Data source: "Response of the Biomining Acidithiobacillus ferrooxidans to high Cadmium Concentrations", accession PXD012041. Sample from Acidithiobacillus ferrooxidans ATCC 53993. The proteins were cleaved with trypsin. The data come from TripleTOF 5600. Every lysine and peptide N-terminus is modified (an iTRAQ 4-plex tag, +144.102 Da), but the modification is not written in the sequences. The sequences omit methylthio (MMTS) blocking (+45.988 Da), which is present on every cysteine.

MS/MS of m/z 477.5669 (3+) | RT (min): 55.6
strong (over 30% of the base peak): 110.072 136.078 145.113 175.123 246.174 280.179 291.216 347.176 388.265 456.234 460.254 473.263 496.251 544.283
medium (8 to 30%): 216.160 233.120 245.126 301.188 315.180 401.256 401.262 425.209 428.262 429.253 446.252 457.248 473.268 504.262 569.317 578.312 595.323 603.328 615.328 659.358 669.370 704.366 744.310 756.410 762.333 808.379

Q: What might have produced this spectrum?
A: GRDITCVAYSR (confidence 0.99)

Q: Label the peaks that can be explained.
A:
136.078 → imm(Y)
245.126 → y2-NH3
425.209 → y3
456.234 → b3-NH3
473.263 → b3
496.251 → y4
569.317 → b4-NH3
595.323 → y5
669.370 → b5-H2O
744.310 → y6

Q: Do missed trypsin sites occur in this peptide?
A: 1, located after R2.

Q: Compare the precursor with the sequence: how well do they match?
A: Theory gives m/z 477.5715; the error is then -9.7 ppm.

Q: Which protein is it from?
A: Alpha-ketoacid dehydrogenase subunit beta (DN052_00380, A0A2W1K3X8), residues 201 to 211.